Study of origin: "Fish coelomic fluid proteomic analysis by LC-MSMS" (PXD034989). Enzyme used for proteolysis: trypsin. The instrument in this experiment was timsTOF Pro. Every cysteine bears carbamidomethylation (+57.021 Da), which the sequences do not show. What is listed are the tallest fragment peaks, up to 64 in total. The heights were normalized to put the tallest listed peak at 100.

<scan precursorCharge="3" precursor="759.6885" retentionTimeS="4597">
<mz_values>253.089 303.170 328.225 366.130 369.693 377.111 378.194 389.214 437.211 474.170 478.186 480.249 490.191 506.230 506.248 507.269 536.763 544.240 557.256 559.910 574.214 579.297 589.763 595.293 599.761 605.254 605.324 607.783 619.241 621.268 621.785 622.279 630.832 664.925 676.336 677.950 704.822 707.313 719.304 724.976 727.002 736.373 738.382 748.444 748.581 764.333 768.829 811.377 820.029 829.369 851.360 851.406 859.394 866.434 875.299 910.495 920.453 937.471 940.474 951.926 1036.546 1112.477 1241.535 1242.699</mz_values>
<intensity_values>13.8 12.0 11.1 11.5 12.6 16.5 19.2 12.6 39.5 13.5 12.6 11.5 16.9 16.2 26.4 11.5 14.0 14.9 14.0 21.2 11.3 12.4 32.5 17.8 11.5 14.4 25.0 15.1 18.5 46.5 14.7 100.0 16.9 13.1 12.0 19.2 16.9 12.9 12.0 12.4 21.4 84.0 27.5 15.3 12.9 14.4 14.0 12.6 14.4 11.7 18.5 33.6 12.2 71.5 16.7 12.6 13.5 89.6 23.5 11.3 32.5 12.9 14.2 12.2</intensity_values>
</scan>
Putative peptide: HDAIWIDM(ox)NEVANFVQGSSK
Reliability: 50%
Alternatives: HDALWIDM(ox)NEVANFVQGSSK, 50%
Leucine and isoleucine cannot be told apart here.
Explained peaks for the leading candidate:
| m/z | ion |
|---|---|
| 378.194 | y4 |
| 506.248 | y5 |
| 605.324 | y6 |
| 303.170 | y6^2 |
| 866.434 | y8 |
| 937.471 | y9 |
| 1036.546 | y10 |
| 253.089 | b2 |
| 437.211 | b4 |
| 736.373 | b6 |
| 851.406 | b7 |
| 1112.477 | b9 |
| 1241.535 | b10 |
| 621.268 | b10^2 |
| 920.453 | y9-NH3 |
| 704.822 | y13-H2O^2 |
| 377.111 | internal DM(ox)N |